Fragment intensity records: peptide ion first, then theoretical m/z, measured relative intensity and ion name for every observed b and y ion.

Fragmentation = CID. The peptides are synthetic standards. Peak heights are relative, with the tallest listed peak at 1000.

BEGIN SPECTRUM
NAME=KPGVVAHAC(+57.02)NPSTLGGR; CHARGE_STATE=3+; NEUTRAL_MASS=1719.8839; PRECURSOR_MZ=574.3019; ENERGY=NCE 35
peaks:
mz=175.119 int=31 <y1+>
mz=191.626 int=2 <b4++>
mz=226.155 int=87 <b2+>
mz=232.140 int=48 <y2+>
mz=241.160 int=5 <b5++>
mz=252.150 int=12 <y5++>
mz=276.679 int=7 <b6++>
mz=283.176 int=10 <b3+>
mz=289.162 int=127 <y3+>
mz=344.193 int=148 <y7++>
mz=345.208 int=153 <b7++>
mz=380.727 int=105 <b8++>
mz=382.245 int=46 <b4+>
mz=401.214 int=57 <y8++>
mz=402.246 int=105 <y4+>
mz=460.742 int=271 <b9++>
mz=481.230 int=94 <y9++>
mz=481.313 int=94 <b5+>
mz=503.294 int=347 <y5+>
mz=516.748 int=161 <y10++>
mz=517.764 int=732 <b10++>
mz=566.290 int=406 <b11++>
mz=585.278 int=89 <y11++>
mz=590.326 int=126 <y6+>
mz=609.806 int=167 <b12++>
mz=620.796 int=98 <y12++>
mz=660.330 int=73 <b13++>
mz=670.330 int=204 <y13++>
mz=687.378 int=1000 <y7+>
mz=689.409 int=246 <b7+>
mz=716.872 int=164 <b14++>
mz=719.865 int=79 <y14++>
mz=745.383 int=34 <b15++>
mz=748.375 int=664 <y15++>
mz=760.446 int=113 <b8+>
mz=773.893 int=134 <b16++>
mz=801.421 int=347 <y8+>
mz=920.477 int=51 <b9+>
mz=961.452 int=195 <y9+>
mz=1032.489 int=123 <y10+>
mz=1034.520 int=64 <b10+>
mz=1169.548 int=34 <y11+>
mz=1240.585 int=24 <y12+>
mz=1319.652 int=3 <b13+>
END SPECTRUM

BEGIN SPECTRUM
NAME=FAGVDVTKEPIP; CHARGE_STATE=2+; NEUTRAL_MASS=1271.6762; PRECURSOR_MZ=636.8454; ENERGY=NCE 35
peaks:
mz=219.113 int=26 <b2+>
mz=229.155 int=18 <y2+>
mz=276.134 int=22 <b3+>
mz=326.207 int=102 <y3+>
mz=375.203 int=79 <b4+>
mz=392.234 int=23 <y7++>
mz=455.250 int=29 <y4+>
mz=474.245 int=65 <b9++>
mz=490.230 int=208 <b5+>
mz=499.282 int=34 <y9++>
mz=522.772 int=321 <b10++>
mz=527.793 int=64 <y10++>
mz=579.314 int=957 <b11++>
mz=583.345 int=95 <y5+>
mz=589.298 int=313 <b6+>
mz=684.393 int=123 <y6+>
mz=690.346 int=49 <b7+>
mz=783.461 int=46 <y7+>
mz=818.441 int=35 <b8+>
mz=898.488 int=224 <y8+>
mz=947.483 int=298 <b9+>
mz=997.556 int=20 <y9+>
mz=1044.536 int=19 <b10+>
mz=1054.578 int=41 <y10+>
mz=1157.620 int=1000 <b11+>
END SPECTRUM

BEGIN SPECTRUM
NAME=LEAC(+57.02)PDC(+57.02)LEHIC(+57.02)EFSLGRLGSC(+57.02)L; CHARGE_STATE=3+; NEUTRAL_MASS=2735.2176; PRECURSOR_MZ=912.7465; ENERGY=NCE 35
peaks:
mz=292.133 int=66 <y2+>
mz=314.171 int=111 <b3+>
mz=353.189 int=38 <y6++>
mz=379.165 int=60 <y3+>
mz=436.186 int=61 <y4+>
mz=438.242 int=58 <y8++>
mz=474.202 int=269 <b4+>
mz=549.270 int=193 <y5+>
mz=555.292 int=80 <y10++>
mz=571.254 int=97 <b5+>
mz=613.252 int=80 <b10++>
mz=686.281 int=181 <b6+>
mz=699.829 int=119 <y12++>
mz=705.371 int=199 <y6+>
mz=756.371 int=222 <y13++>
mz=762.393 int=1000 <y7+>
mz=814.331 int=276 <b13++>
mz=824.900 int=332 <y14++>
mz=875.477 int=615 <y8+>
mz=887.865 int=264 <b14++>
mz=889.422 int=168 <y15++>
mz=931.381 int=166 <b15++>
mz=945.964 int=145 <y16++>
mz=959.396 int=50 <b8+>
mz=962.509 int=364 <y9+>
mz=987.923 int=359 <b16++>
mz=1016.434 int=150 <b17++>
mz=1025.979 int=240 <y17++>
mz=1083.492 int=201 <y18++>
mz=1088.439 int=100 <b9+>
mz=1109.577 int=245 <y10+>
mz=1223.053 int=218 <b21++>
mz=1225.498 int=93 <b10+>
mz=1238.620 int=262 <y11+>
mz=1303.069 int=134 <b22++>
mz=1312.074 int=60 <y22++>
mz=1338.582 int=91 <b11+>
mz=1398.650 int=158 <y12+>
mz=1498.612 int=51 <b12+>
mz=1511.734 int=19 <y13+>
mz=1627.655 int=12 <b13+>
mz=1648.793 int=17 <y14+>
END SPECTRUM

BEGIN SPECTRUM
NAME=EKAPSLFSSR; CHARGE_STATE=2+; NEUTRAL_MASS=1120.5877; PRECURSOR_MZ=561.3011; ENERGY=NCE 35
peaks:
mz=175.119 int=7 <y1+>
mz=257.137 int=1 <b5++>
mz=258.145 int=84 <b2+>
mz=262.151 int=10 <y2+>
mz=329.182 int=346 <b3+>
mz=349.183 int=86 <y3+>
mz=387.213 int=4 <b7++>
mz=397.214 int=39 <y7++>
mz=426.235 int=5 <b4+>
mz=430.729 int=4 <b8++>
mz=432.732 int=95 <y8++>
mz=474.245 int=2 <b9++>
mz=496.251 int=205 <y4+>
mz=496.780 int=205 <y9++>
mz=513.267 int=6 <b5+>
mz=609.336 int=56 <y5+>
mz=626.351 int=14 <b6+>
mz=696.367 int=47 <y6+>
mz=773.419 int=13 <b7+>
mz=793.420 int=1000 <y7+>
mz=860.451 int=4 <b8+>
mz=864.457 int=583 <y8+>
mz=947.483 int=4 <b9+>
mz=992.552 int=2 <y9+>
END SPECTRUM